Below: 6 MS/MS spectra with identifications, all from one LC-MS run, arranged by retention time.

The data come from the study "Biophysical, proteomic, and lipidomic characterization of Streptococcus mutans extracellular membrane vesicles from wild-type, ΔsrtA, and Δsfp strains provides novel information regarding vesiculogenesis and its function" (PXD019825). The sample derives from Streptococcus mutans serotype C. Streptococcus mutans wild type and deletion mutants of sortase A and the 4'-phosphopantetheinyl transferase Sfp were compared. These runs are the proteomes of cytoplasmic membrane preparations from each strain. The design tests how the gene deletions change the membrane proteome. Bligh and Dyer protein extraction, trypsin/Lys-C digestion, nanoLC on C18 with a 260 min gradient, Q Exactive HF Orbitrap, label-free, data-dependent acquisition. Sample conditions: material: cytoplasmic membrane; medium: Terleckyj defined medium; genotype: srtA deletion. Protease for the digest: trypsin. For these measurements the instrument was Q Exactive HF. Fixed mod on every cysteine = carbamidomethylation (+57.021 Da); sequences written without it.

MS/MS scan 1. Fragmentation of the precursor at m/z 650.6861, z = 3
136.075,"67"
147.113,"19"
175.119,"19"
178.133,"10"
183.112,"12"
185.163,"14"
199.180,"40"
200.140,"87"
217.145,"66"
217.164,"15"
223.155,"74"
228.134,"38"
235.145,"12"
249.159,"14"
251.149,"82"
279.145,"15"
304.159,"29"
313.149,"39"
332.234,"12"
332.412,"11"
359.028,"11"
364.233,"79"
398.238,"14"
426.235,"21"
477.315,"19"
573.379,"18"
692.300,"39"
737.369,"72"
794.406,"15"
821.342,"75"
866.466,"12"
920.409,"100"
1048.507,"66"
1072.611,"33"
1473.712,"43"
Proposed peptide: IIHLPTNIKVEMQEER, very strong
Measured neutral mass: 1949.036 Da
Order not fixed by the main ion series: I1-H3, P5-I8, M12-E14
Matched peaks:
| m/z | ion |
|---|---|
| 175.119 | y1 |
| 199.180 | a2 |
| 200.140 | internal NI-CO |
| 223.155 | internal IH-CO |
| 228.134 | internal NI |
| 251.149 | internal IH |
| 304.159 | y2 |
| 313.149 | internal PTN |
| 364.233 | b3 |
| 426.235 | internal LPTN |
| 477.315 | b4 |
| 692.300 | y5 |
| 737.369 | y12++ |
| 821.342 | y6 |
| 920.409 | y7 |
| 1048.507 | y8 |
| 1473.712 | y12 |

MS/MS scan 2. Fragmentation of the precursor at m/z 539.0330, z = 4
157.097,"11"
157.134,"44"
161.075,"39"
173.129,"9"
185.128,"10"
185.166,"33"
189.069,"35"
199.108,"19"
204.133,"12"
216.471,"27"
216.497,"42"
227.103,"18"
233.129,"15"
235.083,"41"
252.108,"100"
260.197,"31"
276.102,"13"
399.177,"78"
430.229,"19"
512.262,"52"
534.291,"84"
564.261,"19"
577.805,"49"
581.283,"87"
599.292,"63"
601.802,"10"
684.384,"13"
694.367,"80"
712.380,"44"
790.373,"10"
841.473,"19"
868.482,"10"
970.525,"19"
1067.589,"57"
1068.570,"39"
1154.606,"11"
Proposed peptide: NHFLSLVGMSPEETHTILK, very strong
Measured neutral mass: 2152.103 Da
Order not fixed by the main ion series: N1-H2, V7-G8, E13-I17, L18-K19
Matched peaks:
| m/z | ion |
|---|---|
| 157.097 | internal VG |
| 161.075 | internal GM-CO |
| 189.069 | internal GM |
| 199.108 | internal PE-CO |
| 227.103 | internal PE |
| 235.083 | b2-NH3 |
| 252.108 | b2 |
| 260.197 | y2 |
| 276.102 | internal GMS |
| 399.177 | b3 |
| 512.262 | b4 |
| 534.291 | y9++ |
| 577.805 | y10++ |
| 581.283 | b5-H2O |
| 599.292 | b5 |
| 684.384 | a6 |
| 694.367 | b6-H2O |
| 712.380 | b6 |
| 841.473 | y7 |
| 868.482 | b8 |
| 970.525 | y8 |
| 1067.589 | y9 |
| 1154.606 | y10 |

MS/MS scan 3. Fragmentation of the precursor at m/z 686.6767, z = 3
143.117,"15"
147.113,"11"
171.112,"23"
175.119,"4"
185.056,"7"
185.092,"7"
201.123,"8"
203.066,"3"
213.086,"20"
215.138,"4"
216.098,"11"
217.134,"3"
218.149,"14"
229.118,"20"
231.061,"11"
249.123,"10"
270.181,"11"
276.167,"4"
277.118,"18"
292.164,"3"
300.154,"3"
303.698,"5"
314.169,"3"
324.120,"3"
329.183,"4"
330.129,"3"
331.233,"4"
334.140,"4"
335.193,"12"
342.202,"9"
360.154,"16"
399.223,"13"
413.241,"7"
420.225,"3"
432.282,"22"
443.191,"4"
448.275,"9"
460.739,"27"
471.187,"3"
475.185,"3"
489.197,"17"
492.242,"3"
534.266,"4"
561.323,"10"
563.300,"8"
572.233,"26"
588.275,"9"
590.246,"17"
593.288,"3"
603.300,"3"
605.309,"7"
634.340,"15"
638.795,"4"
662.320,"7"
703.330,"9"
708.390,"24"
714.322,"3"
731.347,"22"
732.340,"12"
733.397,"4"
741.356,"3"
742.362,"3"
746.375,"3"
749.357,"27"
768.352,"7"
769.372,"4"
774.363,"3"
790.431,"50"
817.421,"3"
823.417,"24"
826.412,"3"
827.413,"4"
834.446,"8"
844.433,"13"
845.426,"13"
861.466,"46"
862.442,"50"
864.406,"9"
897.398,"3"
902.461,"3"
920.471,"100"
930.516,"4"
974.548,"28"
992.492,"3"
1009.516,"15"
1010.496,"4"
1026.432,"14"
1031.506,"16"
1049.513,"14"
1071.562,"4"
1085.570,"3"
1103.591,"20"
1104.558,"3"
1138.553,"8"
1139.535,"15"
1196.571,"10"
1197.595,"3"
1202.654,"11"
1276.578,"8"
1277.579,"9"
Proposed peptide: KYQNAGSLFEPDFETIAK, very strong
Measured neutral mass: 2057.008 Da
Order not fixed by the main ion series: K1-Y2
Matched peaks:
| m/z | ion |
|---|---|
| 147.113 | y1 |
| 185.092 | internal PD-CO |
| 201.123 | y2-NH3 |
| 213.086 | internal PD |
| 215.138 | internal TI |
| 216.098 | internal AGS |
| 218.149 | y2 |
| 249.123 | internal FE-CO |
| 277.118 | internal FE |
| 292.164 | b2 |
| 329.183 | internal AGSL |
| 331.233 | y3 |
| 360.154 | internal PDF |
| 420.225 | b3 |
| 432.282 | y4 |
| 460.739 | y8++ |
| 489.197 | internal FEPD |
| 534.266 | b4 |
| 561.323 | y5 |
| 588.275 | b5-NH3 |
| 590.246 | internal PDFET |
| 605.309 | b5 |
| 662.320 | b6 |
| 703.330 | internal PDFETI |
| 708.390 | y6 |
| 731.347 | b7-H2O |
| 749.357 | b7 |
| 823.417 | y7 |
| 834.446 | a8 |
| 844.433 | b8-H2O |
| 862.442 | b8 |
| 864.406 | b15++ |
| 902.461 | y8-H2O |
| 920.471 | y8 |
| 992.492 | b9-NH3 |
| 1009.516 | b9 |
| 1031.506 | y9-H2O |
| 1049.513 | y9 |
| 1138.553 | b10 |
| 1196.571 | y10 |
Probably co-isolated: AVVELAGVADITSK, charge 2, m/z 686.89; its peaks: b2 171.112, b3 270.181, y3 335.193, b4 399.223, y4 448.275, y5 563.300, y6 634.340, y8 790.431, y9 861.466, y10 974.548, y11 1103.591, y12 1202.654

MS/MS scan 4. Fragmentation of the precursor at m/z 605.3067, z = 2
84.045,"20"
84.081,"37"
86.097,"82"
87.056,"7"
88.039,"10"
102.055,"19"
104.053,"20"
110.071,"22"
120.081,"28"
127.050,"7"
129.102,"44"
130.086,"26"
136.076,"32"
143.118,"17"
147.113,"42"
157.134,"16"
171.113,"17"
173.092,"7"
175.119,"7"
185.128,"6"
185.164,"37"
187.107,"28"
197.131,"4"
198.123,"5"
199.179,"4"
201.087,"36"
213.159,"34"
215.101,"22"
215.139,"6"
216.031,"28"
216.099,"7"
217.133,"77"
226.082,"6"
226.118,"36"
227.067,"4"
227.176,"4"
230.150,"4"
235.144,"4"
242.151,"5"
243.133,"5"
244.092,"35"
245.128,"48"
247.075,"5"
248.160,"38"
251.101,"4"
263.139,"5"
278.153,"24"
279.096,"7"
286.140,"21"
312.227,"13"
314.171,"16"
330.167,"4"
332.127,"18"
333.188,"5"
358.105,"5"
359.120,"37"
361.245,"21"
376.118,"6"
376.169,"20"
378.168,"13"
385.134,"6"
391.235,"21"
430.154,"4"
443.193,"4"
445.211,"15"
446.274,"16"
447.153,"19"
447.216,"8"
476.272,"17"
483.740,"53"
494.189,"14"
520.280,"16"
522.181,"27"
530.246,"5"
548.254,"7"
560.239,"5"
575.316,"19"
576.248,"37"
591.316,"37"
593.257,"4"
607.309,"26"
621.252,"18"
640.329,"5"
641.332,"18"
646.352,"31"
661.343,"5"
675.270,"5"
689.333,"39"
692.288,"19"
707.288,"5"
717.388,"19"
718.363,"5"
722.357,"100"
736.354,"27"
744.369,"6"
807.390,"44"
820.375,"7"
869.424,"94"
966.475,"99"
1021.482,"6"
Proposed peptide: GSVPFMAELMK, very strong
Measured neutral mass: 1208.599 Da
Order not fixed by the main ion series: G1-V3
Matched peaks:
| m/z | ion |
|---|---|
| 84.045 | imm(E-H2O) |
| 84.081 | imm(K-NH3) |
| 86.097 | imm(L/I) |
| 102.055 | imm(E) |
| 104.053 | imm(M) |
| 120.081 | imm(F) |
| 127.050 | b2-H2O |
| 129.102 | y1-H2O |
| 130.086 | y1-NH3 |
| 147.113 | y1 |
| 226.118 | b3-H2O |
| 278.153 | y2 |
| 314.171 | internal AEL |
| 332.127 | internal MAE |
| 376.169 | internal PFM |
| 391.235 | y3 |
| 445.211 | internal MAEL |
| 483.740 | y8++ |
| 520.280 | y4 |
| 576.248 | internal PFMAE |
| 591.316 | y5 |
| 689.333 | internal PFMAEL |
| 722.357 | y6 |
| 869.424 | y7 |
| 966.475 | y8 |
Probably co-isolated: NEDYVAVDVAEMDITK, charge 3, m/z 604.62; its peaks: b2 244.092, y2 248.160, b3 359.120, y3 361.245, y4 476.272, b4 522.181, y5 607.309, b5 621.252, b6 692.288, y6 736.354, y7 807.390, y9 1021.482

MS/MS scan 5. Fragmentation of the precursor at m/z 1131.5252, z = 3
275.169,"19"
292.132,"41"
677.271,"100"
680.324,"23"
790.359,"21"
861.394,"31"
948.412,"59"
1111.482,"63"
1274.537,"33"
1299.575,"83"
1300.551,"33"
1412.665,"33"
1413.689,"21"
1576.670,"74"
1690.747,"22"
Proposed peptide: KYSTAEYNNLDIYQINSTYYSALGDDDQK, strong
Measured neutral mass: 3391.554 Da
Order not fixed by the main ion series: K1-E6, Y7-D11, Y13-I15, N16-T18, G24-D27, Q28-K29
Matched peaks:
| m/z | ion |
|---|---|
| 275.169 | y2 |
| 677.271 | y6 |
| 680.324 | b6 |
| 790.359 | y7 |
| 861.394 | y8 |
| 948.412 | y9 |
| 1111.482 | y10 |
| 1274.537 | y11 |
| 1299.575 | b11 |
| 1412.665 | b12 |
| 1576.670 | y14 |

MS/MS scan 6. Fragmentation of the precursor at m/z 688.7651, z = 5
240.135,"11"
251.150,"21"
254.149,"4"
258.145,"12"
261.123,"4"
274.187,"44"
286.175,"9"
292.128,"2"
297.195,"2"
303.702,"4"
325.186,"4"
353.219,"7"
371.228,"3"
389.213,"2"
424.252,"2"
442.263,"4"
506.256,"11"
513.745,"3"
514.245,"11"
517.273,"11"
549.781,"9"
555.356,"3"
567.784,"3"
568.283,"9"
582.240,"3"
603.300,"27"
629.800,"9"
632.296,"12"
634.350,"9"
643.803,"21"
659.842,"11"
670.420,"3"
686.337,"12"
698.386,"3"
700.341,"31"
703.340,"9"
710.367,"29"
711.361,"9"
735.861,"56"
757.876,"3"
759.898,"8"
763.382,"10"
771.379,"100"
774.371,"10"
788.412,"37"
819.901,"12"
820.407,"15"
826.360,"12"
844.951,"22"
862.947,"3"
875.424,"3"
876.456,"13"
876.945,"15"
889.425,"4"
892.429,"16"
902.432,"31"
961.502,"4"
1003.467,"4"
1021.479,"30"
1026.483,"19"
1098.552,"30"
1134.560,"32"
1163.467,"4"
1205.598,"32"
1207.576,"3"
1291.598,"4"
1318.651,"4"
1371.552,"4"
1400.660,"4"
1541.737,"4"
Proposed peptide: HLEFFNTHPYIAAPILGVTLALEEEKSNGTK, very strong
Measured neutral mass: 3438.789 Da
Order not fixed by the main ion series: H1-L2, E3-T7, P9-Y10, S27-T30
Matched peaks:
| m/z | ion |
|---|---|
| 240.135 | internal AAP |
| 251.150 | b2 |
| 258.145 | internal EK |
| 261.123 | internal PY |
| 286.175 | internal TLA |
| 353.219 | internal IAAP |
| 371.228 | internal LGVT |
| 506.256 | y5 |
| 513.745 | b8++ |
| 567.784 | y10++ |
| 603.300 | y11++ |
| 634.350 | y6 |
| 643.803 | b10++ |
| 659.842 | y12++ |
| 700.341 | b11++ |
| 710.367 | y13++ |
| 735.861 | b12++ |
| 759.898 | y14++ |
| 763.382 | y7 |
| 771.379 | b13++ |
| 788.412 | y15++ |
| 819.901 | b14++ |
| 820.407 | b14++ 13C |
| 844.951 | y16++ |
| 875.424 | y8-NH3 |
| 876.456 | b15++ |
| 889.425 | b7 |
| 892.429 | y8 |
| 961.502 | b17++ |
| 1003.467 | y9-H2O |
| 1021.479 | y9 |
| 1026.483 | b8 |
| 1098.552 | b30+++ |
| 1134.560 | y10 |
| 1205.598 | y11 |
| 1541.737 | b13 |